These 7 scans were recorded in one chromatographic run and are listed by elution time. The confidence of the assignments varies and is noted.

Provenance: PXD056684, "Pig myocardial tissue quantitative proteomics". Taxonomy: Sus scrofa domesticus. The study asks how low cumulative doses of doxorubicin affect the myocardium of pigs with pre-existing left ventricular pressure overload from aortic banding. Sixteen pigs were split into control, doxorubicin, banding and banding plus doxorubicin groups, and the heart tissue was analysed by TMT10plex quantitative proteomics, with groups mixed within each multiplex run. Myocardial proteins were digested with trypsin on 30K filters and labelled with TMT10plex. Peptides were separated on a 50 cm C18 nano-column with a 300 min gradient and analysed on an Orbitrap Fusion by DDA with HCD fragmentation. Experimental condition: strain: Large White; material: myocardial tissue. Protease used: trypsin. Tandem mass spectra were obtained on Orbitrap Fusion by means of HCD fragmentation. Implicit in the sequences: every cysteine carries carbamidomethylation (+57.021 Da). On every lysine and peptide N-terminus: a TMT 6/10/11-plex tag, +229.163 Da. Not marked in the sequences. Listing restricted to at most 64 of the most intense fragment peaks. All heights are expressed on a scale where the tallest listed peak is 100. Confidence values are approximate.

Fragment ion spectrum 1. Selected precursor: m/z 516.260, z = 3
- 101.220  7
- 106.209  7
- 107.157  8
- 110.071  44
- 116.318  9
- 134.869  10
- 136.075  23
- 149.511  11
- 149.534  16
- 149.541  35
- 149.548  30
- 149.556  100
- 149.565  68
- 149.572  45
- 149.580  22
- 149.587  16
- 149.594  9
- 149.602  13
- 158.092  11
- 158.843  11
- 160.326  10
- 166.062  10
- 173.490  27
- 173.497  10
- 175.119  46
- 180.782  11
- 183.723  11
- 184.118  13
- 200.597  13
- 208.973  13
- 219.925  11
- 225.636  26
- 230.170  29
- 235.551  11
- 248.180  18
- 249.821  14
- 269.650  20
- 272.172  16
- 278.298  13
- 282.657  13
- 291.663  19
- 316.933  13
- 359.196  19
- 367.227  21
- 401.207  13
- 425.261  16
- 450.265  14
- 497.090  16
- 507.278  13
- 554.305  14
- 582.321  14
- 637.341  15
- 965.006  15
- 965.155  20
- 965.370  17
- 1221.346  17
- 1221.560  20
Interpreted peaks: 175.119 -> y1 +R | 425.261 -> y3 +HI | 554.305 -> y4 +E | 367.227 -> b1 +H | 184.118 -> b1²⁺ | 582.321 -> b3 +TN | 291.663 -> b3²⁺ | 158.092 -> y1-NH3 | 637.341 -> y5-CH4SO | 450.265 -> b2-H2O | 225.636 -> b2-H2O²⁺ | 282.657 -> b3-H2O²⁺ | 110.071 -> imm(H) | 136.075 -> imm(Y) | 230.170 -> intact tag
Possible sequences:
- HTNYTM[Oxidation]EHIR | 0.40
Observed mass: 1545.758 Da

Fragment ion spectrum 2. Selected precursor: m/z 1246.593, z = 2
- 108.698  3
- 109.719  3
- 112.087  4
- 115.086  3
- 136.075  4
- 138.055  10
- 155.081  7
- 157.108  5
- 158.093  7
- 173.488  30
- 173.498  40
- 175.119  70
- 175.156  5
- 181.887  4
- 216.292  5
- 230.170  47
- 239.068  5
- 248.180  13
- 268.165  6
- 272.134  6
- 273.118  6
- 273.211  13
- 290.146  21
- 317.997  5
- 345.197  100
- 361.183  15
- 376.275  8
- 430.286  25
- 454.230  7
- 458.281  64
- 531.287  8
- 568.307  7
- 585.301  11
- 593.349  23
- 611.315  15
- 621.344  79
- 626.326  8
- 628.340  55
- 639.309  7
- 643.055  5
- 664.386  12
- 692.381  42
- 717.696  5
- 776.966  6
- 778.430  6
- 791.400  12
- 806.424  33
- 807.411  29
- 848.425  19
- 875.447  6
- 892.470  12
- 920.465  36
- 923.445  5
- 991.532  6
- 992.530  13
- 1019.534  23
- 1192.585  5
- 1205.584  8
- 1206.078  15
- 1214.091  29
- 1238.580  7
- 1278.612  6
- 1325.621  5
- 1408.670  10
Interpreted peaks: no assignments
Possible sequences: unidentified
Observed mass: 2491.171 Da

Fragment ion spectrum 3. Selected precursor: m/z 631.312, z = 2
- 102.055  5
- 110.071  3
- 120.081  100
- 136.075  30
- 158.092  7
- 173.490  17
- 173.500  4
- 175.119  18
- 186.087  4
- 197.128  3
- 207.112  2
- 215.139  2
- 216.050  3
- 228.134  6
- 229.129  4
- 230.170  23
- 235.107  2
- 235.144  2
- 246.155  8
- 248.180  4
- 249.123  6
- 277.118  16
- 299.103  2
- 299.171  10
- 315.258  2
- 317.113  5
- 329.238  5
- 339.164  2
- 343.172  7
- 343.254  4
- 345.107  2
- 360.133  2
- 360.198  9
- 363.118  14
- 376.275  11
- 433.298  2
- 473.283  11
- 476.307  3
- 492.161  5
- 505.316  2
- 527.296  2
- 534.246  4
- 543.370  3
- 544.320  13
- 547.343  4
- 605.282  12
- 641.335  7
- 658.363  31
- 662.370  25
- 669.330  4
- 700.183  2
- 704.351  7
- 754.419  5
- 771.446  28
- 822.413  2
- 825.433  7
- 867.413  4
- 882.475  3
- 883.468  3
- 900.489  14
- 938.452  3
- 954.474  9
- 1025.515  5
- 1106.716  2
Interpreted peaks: no assignments
Possible sequences: not identified
Observed mass: 1260.609 Da

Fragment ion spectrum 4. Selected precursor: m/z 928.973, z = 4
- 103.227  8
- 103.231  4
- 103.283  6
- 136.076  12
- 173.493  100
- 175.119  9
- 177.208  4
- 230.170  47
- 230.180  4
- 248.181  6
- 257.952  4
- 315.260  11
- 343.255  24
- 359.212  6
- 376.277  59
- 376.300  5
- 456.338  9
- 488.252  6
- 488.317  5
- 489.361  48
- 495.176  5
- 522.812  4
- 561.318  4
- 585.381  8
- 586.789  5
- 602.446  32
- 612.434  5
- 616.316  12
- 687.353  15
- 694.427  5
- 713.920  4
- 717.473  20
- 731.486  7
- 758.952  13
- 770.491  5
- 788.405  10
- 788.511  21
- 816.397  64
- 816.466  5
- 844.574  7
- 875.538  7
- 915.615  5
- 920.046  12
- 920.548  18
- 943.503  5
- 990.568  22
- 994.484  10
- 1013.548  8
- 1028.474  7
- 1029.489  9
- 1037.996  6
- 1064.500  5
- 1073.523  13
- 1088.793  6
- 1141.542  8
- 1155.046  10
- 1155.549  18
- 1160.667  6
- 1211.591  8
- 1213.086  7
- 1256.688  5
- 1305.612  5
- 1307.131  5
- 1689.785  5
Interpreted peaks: no assignments
Possible sequences: no peptide assigned
Observed mass: 3711.863 Da

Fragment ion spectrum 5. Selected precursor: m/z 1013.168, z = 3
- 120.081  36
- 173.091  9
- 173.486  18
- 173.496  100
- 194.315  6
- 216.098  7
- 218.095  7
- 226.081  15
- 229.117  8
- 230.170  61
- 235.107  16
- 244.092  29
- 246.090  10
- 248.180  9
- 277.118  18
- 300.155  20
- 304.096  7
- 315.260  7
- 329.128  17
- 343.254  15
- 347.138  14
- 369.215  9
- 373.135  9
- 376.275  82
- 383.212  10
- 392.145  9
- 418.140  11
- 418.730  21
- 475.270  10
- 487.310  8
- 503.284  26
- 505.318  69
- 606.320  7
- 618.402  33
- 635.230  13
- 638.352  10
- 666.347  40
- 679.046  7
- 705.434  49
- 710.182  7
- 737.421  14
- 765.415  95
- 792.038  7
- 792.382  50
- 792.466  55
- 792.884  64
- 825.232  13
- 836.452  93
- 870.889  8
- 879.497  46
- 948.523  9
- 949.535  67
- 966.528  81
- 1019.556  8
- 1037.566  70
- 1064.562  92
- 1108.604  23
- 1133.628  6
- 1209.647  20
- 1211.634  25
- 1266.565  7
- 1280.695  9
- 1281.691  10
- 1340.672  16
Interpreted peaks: no assignments
Possible sequences: unknown
Observed mass: 3036.482 Da

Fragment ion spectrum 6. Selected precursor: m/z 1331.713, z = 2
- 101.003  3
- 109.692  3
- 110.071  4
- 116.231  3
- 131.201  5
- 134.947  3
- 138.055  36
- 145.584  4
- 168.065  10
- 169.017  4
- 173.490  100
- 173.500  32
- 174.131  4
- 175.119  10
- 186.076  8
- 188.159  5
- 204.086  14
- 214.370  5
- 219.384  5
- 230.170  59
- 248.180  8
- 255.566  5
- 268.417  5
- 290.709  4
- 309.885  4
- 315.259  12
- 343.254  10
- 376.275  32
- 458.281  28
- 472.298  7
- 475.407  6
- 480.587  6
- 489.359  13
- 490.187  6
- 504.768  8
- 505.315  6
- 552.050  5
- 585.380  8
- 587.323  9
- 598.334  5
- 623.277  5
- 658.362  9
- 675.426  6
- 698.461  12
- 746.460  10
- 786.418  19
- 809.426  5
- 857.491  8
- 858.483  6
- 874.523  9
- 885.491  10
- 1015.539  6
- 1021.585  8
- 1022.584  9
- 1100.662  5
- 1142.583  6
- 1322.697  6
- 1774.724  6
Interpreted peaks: no assignments
Possible sequences: unidentified
Observed mass: 2661.411 Da
Part of the spectrum fits: IDEAQVEQDAQALFQAGELK, charge 2, m/z 1331.21; its peaks: 376.275 -> y1 | 458.281 -> b2 | 489.359 -> y2 | 587.323 -> b3 | 658.362 -> b4 | 675.426 -> y4 | 746.460 -> y5 | 786.418 -> b5 | 874.523 -> y6 | 885.491 -> b6 | 1021.585 -> y7 | 1142.583 -> b8

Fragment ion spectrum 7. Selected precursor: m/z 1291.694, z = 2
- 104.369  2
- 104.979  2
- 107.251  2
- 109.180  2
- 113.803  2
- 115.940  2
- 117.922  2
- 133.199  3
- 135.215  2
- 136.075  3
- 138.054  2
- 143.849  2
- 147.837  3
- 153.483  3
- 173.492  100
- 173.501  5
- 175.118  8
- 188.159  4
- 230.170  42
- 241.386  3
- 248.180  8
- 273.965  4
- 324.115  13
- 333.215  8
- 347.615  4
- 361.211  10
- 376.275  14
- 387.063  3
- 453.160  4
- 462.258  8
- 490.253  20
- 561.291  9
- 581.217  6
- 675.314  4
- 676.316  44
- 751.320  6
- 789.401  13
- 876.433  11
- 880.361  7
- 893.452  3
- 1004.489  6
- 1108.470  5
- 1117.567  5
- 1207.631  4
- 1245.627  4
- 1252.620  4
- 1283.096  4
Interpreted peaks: no assignments
Possible sequences: unidentified
Observed mass: 2581.373 Da